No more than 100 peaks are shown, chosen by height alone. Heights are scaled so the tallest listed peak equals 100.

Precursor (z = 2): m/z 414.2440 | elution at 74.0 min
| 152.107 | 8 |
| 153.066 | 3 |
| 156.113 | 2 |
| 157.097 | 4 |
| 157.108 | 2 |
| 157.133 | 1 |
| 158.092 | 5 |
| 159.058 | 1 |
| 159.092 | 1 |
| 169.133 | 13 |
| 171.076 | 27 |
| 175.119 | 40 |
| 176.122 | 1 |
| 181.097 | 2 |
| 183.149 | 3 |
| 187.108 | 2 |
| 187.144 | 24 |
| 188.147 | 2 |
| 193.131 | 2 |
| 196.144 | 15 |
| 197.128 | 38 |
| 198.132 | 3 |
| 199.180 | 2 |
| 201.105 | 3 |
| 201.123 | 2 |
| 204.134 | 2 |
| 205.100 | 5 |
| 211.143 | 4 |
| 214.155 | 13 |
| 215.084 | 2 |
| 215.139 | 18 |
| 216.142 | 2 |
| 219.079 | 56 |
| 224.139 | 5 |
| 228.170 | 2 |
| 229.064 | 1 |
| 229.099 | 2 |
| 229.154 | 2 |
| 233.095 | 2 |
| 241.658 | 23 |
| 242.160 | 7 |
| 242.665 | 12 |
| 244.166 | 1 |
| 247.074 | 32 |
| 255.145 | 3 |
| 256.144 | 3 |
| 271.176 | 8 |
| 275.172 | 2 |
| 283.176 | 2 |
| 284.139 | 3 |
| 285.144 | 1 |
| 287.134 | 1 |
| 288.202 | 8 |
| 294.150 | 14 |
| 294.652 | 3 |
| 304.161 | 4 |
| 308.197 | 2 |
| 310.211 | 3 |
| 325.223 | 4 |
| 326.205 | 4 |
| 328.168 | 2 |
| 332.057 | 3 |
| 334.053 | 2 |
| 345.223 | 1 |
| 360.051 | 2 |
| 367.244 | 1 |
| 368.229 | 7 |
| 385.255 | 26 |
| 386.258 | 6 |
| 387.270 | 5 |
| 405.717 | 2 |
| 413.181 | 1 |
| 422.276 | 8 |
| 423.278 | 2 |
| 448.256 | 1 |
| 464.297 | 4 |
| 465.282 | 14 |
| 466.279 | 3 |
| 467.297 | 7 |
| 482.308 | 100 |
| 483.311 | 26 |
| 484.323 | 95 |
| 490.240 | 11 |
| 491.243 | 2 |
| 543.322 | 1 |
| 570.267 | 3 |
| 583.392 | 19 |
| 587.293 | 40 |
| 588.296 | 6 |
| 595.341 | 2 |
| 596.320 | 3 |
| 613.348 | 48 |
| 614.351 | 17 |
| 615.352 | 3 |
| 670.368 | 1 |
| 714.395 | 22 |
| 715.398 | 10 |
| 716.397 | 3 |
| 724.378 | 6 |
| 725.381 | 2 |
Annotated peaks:
157.108 y1-H2O
158.092 y1-NH3
175.119 y1
176.122 y1 isotope
183.149 int(PL-CO)
187.144 a2
188.147 a2 isotope
197.128 b2-H2O
198.132 b2-H2O isotope
201.105 int(MP-CO)
205.100 int(TM-CO)
211.143 int(PL)
215.084 int(TM-H2O)
215.139 b2
216.142 b2 isotope
229.099 int(MP)
233.095 int(TM)
241.658 y4++
242.160 y4++ isotope
271.176 y2-NH3
288.202 y2
308.197 int(PPL)
328.168 b3-H2O
367.244 y3-H2O
368.229 y3-NH3
385.255 y3
386.258 y3 isotope
464.297 y4-H2O
465.282 y4-NH3
482.308 y4
483.311 y4 isotope
596.320 y5-NH3
613.348 y5
614.351 y5 isotope
615.352 y5 2nd isotope
714.395 y6
715.398 y6 isotope
716.397 y6 2nd isotope
Suggested sequence: LTMPPLR [confident, 99%]
Theoretical neutral mass: 826.4735 Da | Error: -0.1 ppm | Intensity explained: 50% | Protein: C4-dicarboxylate transport transcriptional regulatory protein DctD (dctD-1, Q5LS76) | Observed mass: 826.473 Da | Order taken from the database: none

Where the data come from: Species listed for the study: Alteromonas macleodii and Ruegeria pomeroyi DSS-3. Sample conditions: strain: DSS-3; material: cells; medium: acetate. Peptides were generated by digestion with trypsin. Run on Orbitrap Fusion.